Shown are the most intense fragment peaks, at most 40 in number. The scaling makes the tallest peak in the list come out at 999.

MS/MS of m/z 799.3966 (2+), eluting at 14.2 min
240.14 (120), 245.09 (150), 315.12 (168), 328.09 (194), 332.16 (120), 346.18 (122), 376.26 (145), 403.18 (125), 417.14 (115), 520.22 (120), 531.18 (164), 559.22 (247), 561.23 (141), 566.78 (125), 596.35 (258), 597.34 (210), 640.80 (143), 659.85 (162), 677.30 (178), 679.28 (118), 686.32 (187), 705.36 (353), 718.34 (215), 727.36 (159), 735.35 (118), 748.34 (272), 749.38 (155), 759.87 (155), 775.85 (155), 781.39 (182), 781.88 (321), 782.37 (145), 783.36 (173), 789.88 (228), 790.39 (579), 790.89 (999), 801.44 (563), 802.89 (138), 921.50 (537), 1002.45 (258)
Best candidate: GMGSSEKPLDGYTKK
Assignment confidence: 0.90
Not ruled out: none found
Modified residues: none; Monoisotopic mass: 1596.7818 Da; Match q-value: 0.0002; Order not fixed by the main ion series: G1-M2, G3-K7, P8-D10, G11-Y12, T13-K15
Annotated peaks: precursor-NH3 2+ at 790.89, precursor-H2O 2+ at 790.39, y8 at 921.50, y13 2+ at 705.36, y5 at 596.35, b10 at 1002.45, b7 at 677.30, b6-H2O at 531.18, y3 at 376.26

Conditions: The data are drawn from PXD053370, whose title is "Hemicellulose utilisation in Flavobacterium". The sample was sourced from Flavobacterium sp. F52. The proteins underwent trypsin digestion. MS used: Orbitrap Fusion.